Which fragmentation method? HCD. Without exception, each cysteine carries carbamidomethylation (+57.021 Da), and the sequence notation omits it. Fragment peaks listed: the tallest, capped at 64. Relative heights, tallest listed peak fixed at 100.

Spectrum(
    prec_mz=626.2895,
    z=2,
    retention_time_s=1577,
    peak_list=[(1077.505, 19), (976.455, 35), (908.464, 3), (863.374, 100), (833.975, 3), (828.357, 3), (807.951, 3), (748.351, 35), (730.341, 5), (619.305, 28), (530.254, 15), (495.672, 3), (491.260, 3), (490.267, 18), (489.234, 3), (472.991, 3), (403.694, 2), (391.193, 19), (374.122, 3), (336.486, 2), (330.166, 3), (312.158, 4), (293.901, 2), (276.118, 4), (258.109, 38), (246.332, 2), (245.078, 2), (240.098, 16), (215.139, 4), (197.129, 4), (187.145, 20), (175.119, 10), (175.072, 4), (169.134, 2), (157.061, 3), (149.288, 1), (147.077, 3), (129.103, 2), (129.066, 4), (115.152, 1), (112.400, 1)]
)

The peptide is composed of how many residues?
Residue count: 11.

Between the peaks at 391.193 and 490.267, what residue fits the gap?
Between the peaks lies a gap of 99.074, matching valine (V), for which the residue mass is 99.068.

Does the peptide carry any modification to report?
The answer is no.

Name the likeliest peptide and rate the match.
* SSTLDEEVSER (very high)

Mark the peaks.
147.077 is a2+ | 157.061 is b2-H2O+ | 175.072 is b2+ | 175.119 is y1+ | 187.145 is internal TL-CO | 197.129 is internal TL-H2O | 215.139 is internal TL | 245.078 is internal DE | 258.109 is b3-H2O+ | 276.118 is b3+ | 312.158 is internal TLD-H2O | 330.166 is internal TLD | 374.122 is internal DEE | 391.193 is y3+ | 490.267 is y4+ | 530.254 is y9-H2O++ | 619.305 is y5+ | 730.341 is y6-H2O+ | 748.351 is y6+ | 863.374 is y7+ | 976.455 is y8+ | 1077.505 is y9+

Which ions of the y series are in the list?
y1, y3, y4, y5, y6, y7, y8 and y9.

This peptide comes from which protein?
Protein FAM135B (FAM135B, Q49AJ0), residues 1081 to 1091.

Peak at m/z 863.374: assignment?
At m/z 863.374 the ion is y7+, which denotes the last 7 residues (DEEVSER), charge 1+.